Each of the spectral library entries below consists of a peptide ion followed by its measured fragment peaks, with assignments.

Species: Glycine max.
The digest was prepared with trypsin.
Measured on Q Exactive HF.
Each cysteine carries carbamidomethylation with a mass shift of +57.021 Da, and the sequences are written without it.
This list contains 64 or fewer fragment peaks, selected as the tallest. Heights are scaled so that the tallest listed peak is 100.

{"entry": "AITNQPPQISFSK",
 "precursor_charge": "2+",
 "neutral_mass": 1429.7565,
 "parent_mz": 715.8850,
 "peaks": [[101.07, 42, "imm Q"], [102.06, 7], [110.07, 43], [120.08, 25, "imm F"], [126.05, 8], [129.07, 7], [129.10, 60, "y1-H2O"], [130.09, 21, "y1-NH3"], [132.08, 6], [136.08, 40], [138.06, 6], [143.12, 9], [147.11, 34, "y1"], [155.08, 6], [157.13, 67, "a2"], [169.10, 7], [169.13, 8], [171.11, 8], [175.12, 7], [185.13, 44, "b2"], [197.13, 9], [198.09, 7], [199.11, 9], [199.18, 57], [201.12, 20], [213.09, 6], [215.14, 7], [216.10, 28], [226.08, 6], [226.12, 19], [227.10, 10], [227.18, 7], [229.12, 7], [233.13, 9], [234.15, 10, "y2"], [243.11, 7], [244.16, 7], [253.09, 9], [258.14, 7], [284.13, 7], [286.17, 7, "b3"], [312.15, 6], [320.16, 6], [323.17, 10, "internal QPP"], [327.13, 10], [344.16, 11, "internal TNQ"], [373.23, 8], [381.22, 7, "y3"], [415.19, 8], [417.21, 54], [436.25, 10, "internal PPQI"], [468.24, 25, "y4"], [472.08, 6], [528.27, 7, "b5"], [806.43, 24, "y7"], [903.49, 100, "y8"], [988.33, 7], [988.52, 8]]}
Probability: 99%

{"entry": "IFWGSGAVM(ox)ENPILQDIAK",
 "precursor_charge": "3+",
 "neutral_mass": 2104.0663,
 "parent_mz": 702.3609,
 "peaks": [[147.11, 32, "y1"], [159.08, 10], [159.09, 100, "imm W"], [166.08, 7], [170.06, 22], [175.09, 8], [175.12, 11], [177.10, 6], [183.11, 9], [183.15, 64, "internal PI-CO"], [184.07, 5], [185.13, 6, "internal IA"], [185.16, 8], [186.09, 6], [197.13, 10], [199.18, 9, "internal IL-CO"], [200.14, 6, "y2-H2O"], [201.12, 18, "y2-NH3"], [211.14, 40, "internal PI"], [213.09, 9], [215.14, 34], [216.10, 9, "internal SGA"], [218.15, 20, "y2"], [225.12, 20], [226.08, 19, "internal EN-H2O"], [227.17, 5, "internal IL"], [233.16, 95, "a2"], [235.14, 9], [242.15, 7, "internal LQ"], [243.13, 10], [244.09, 21, "internal EN"], [244.17, 41], [247.11, 7, "internal VM(ox)"], [254.15, 6], [259.07, 7], [261.16, 45, "b2"], [263.14, 6], [273.12, 9, "internal GSGA"], [277.09, 23, "internal M(ox)E"], [297.16, 7], [300.15, 8, "internal DIA"], [325.19, 9, "internal NPI"], [331.23, 23, "y3"], [341.19, 6], [344.19, 6], [353.22, 12], [357.18, 28, "internal LQD"], [375.17, 6, "internal GAVM(ox)"], [391.13, 10, "internal M(ox)EN"], [428.21, 7, "internal QDIA"], [446.26, 31, "y4"], [449.27, 8, "y8++"], [452.29, 7, "internal PILQ"], [558.27, 11], [567.32, 30, "internal PILQD"], [574.32, 22, "y5"], [678.39, 8], [680.39, 11], [687.40, 71, "y6"], [719.36, 10, "b7"], [800.49, 8, "y7"], [897.54, 93, "y8"], [1011.58, 8, "y9"], [1140.64, 18, "y10"]]}
Probability: 99%

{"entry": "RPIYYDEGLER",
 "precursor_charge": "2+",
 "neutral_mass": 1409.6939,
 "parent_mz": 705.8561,
 "peaks": [[102.06, 21, "imm E"], [110.07, 16], [112.09, 29, "imm R-NH3"], [115.09, 12], [116.07, 12], [120.08, 10], [129.07, 5], [129.10, 28], [130.09, 12], [136.08, 40, "imm Y"], [147.11, 24], [157.11, 61, "y1-H2O"], [158.09, 11, "y1-NH3"], [159.09, 11], [171.11, 5, "internal GL"], [175.12, 100, "y1"], [183.15, 19, "internal PI-CO"], [185.16, 18], [187.14, 10], [199.11, 6], [211.14, 11, "internal PI"], [213.09, 11], [213.16, 10], [226.12, 12], [227.10, 15], [228.10, 6], [235.12, 5], [237.12, 8], [244.13, 5], [269.12, 14], [270.11, 5], [287.13, 11, "y2-NH3"], [302.11, 5], [333.19, 5], [355.16, 16], [373.15, 17], [381.22, 18], [404.23, 12], [424.18, 12], [442.19, 17], [474.27, 32, "y4"], [519.26, 10], [537.27, 19, "internal PIYY"], [566.34, 13], [603.31, 70, "y5"], [612.30, 29], [681.36, 10], [696.84, 11, "parent-H2O++"], [697.34, 36, "parent-NH3++"], [711.37, 12], [752.34, 13], [791.36, 11, "b6-NH3"], [808.40, 51, "b6"], [809.39, 23], [881.39, 5, "y7"], [994.45, 12, "b8"], [1044.45, 15, "y8"], [1157.53, 10, "y9"], [1191.56, 6], [1208.58, 6, "a10"], [1236.57, 12, "b10"], [1237.57, 12, "y10-NH3"], [1254.59, 39, "y10"], [1292.64, 15]]}
Probability: 99%

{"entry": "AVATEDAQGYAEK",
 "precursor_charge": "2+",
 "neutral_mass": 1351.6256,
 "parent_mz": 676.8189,
 "peaks": [[101.07, 9, "imm Q"], [102.06, 16, "imm E"], [120.08, 3], [129.10, 22, "y1-H2O"], [130.09, 8, "y1-NH3"], [136.08, 4, "imm Y"], [143.12, 100, "a2"], [145.06, 4], [145.10, 4, "internal AT-CO"], [147.11, 20, "y1"], [155.08, 5, "internal AT-H2O"], [171.11, 74, "b2"], [173.06, 3], [173.09, 11, "internal AT"], [187.07, 3, "internal DA"], [197.13, 3], [203.10, 4, "internal TE-CO"], [217.08, 3], [226.12, 4], [230.08, 3], [231.10, 5, "internal TE"], [240.10, 3], [242.15, 14, "b3"], [244.09, 3], [258.14, 8, "y2-H2O"], [261.15, 4], [314.89, 3], [325.19, 3, "b4-H2O"], [346.13, 3], [347.19, 10, "y3"], [417.16, 3, "internal ATED"], [510.25, 4, "y4"], [535.21, 3], [567.28, 18, "y5"], [568.28, 3], [695.33, 3, "y6"], [766.36, 12, "y7"], [881.40, 18, "y8"], [882.39, 5], [1010.43, 11, "y9"], [1111.46, 11], [1182.51, 19]]}
Probability: 99%